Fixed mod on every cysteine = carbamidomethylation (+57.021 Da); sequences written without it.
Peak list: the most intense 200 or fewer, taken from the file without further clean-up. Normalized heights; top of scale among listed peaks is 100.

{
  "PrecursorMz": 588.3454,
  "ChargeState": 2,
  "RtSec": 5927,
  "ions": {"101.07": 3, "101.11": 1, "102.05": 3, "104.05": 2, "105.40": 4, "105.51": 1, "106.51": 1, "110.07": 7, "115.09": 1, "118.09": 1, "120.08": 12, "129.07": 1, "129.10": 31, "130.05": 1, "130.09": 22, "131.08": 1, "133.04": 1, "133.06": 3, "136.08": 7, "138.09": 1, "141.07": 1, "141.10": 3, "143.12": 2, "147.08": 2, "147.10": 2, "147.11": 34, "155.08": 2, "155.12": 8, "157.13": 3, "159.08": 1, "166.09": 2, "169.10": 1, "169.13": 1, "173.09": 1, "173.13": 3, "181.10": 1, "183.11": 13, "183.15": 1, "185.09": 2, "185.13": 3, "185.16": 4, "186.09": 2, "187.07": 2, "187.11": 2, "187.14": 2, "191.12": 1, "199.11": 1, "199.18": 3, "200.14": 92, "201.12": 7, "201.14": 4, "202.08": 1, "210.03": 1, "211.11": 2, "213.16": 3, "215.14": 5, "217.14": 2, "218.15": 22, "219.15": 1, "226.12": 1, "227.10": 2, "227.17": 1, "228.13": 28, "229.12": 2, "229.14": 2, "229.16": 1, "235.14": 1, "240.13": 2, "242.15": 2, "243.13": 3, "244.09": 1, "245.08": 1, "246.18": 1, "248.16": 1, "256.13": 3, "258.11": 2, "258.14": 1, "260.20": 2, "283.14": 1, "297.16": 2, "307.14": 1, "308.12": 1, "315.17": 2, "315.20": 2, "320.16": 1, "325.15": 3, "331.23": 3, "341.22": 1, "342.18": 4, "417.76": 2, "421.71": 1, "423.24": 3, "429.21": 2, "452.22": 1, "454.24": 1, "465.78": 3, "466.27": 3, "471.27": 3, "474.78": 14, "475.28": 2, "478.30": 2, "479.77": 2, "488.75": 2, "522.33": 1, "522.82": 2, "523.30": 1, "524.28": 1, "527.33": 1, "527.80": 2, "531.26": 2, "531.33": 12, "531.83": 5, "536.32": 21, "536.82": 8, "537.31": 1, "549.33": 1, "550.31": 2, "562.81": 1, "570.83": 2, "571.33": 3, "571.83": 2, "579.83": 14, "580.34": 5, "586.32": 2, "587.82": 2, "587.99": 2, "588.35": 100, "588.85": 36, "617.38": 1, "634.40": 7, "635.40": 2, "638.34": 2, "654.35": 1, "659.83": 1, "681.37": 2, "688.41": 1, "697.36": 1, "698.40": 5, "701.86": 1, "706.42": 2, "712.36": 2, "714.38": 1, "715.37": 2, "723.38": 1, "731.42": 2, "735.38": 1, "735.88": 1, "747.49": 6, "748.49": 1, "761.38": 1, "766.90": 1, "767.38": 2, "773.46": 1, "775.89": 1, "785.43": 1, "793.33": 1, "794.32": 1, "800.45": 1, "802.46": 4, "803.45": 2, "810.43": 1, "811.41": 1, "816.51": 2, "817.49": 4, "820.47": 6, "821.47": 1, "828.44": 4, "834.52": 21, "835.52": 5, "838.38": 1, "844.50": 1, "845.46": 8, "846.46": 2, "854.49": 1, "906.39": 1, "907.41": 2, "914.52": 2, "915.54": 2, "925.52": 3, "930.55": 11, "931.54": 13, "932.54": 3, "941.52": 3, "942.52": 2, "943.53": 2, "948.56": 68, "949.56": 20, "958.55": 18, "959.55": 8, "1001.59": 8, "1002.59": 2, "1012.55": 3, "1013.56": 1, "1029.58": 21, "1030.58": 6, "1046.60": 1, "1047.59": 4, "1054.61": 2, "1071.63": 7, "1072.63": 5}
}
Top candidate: NLNSIRFLAK [99%]
PTMs: none
Monoisotopic mass: 1174.6822 Da
Backbone bonds with an ion: 9 of 9
Source protein: Glutamyl-tRNA(Gln) amidotransferase subunit B, mitochondrial (GATB, O75879)
Organism: Homo sapiens
Order taken from the database: none
Labelled peaks: 147.11 y1; 218.15 y2; 331.23 y3; 478.30 y4; 634.40 y5; 747.49 y6; 834.52 y7; 417.76 y7++; 948.56 y8; 474.78 y8++; 531.33 y9++; 228.13 b2; 342.18 b3; 429.21 b4; 698.40 b6; 845.46 b7; 958.55 b8; 479.77 b8++; 1029.58 b9; 129.10 y1-H2O; 130.09 y1-NH3; 201.12 y2-NH3; 617.38 y5-NH3; 816.51 y7-H2O; 817.49 y7-NH3; 930.55 y8-H2O; 931.54 y8-NH3; 465.78 y8-H2O++; 466.27 y8-NH3++; 522.33 y9-H2O++; 522.82 y9-NH3++; 211.11 b2-NH3; 325.15 b3-NH3; 524.28 b5-H2O; 681.37 b6-NH3; 828.44 b7-NH3; 941.52 b8-NH3; 471.27 b8-NH3++; 1012.55 b9-NH3; 200.14 a2; 1001.59 a9; 579.83 precursor-NH3++; 588.35 precursor++; 157.13 internal LA-CO; 185.13 internal LA; 202.08 internal NS; 297.16 internal LNS-H2O; 315.17 internal LNS; 101.11 immonium K; 120.08 immonium F; 201.14 a2 iso1; 219.15 y2 iso1; 229.14 b2 iso1; 475.28 y8++ iso1; 531.83 y9++ iso1; 580.34 precursor-NH3++ iso1; 588.85 precursor++ iso1; 748.49 y6 iso1; 835.52 y7 iso1; 846.46 b7 iso1; 932.54 y8-NH3 iso1; 942.52 b8-NH3 iso1; 949.56 y8 iso1; 959.55 b8 iso1; 1002.59 a9 iso1; 1013.56 b9-NH3 iso1; 1030.58 b9 iso1

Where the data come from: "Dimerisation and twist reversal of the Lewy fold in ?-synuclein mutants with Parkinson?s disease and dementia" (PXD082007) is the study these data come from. Sample organism: Homo sapiens. The sample: material: brain; extract: sarkosyl-insoluble fraction; method: label-free LC-MS/MS, Q Exactive Plus. Digestion: trypsin. The fragmentation method was HCD.